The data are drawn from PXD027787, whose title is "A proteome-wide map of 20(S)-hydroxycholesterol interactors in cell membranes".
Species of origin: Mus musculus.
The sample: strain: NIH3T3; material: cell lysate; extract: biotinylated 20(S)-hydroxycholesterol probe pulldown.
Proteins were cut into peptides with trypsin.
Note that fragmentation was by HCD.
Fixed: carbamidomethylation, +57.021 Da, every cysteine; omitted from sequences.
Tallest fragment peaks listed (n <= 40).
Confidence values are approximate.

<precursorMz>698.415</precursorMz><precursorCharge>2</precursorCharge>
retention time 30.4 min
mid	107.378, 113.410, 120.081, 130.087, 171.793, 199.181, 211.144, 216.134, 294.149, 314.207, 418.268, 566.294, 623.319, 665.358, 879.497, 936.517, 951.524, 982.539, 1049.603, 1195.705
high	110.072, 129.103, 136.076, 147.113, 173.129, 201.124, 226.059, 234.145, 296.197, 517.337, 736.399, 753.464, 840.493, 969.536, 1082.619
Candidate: LSLIESHVVALSK 99%
Mods: none
Chemical formula: C63H110N16O19
Precursor neutral mass: 1394.815 Da
Residues the ladder does not order: L1-S2, H7-V8
Peak labels: 110.072 -> imm H | 129.103 -> y1-18 | 130.087 -> y1-17 | 147.113 -> y1 | 173.129 -> a2 | 201.124 -> b2 | 216.134 -> y2-18 | 234.145 -> y2 | 296.197 -> b3-18 | 314.207 -> b3 | 418.268 -> y4 | 517.337 -> y5 | 753.464 -> y7 | 840.493 -> y8 | 879.497 -> b8 | 951.524 -> y9-18 | 969.536 -> y9 | 1049.603 -> b10 | 1082.619 -> y10 | 1195.705 -> y11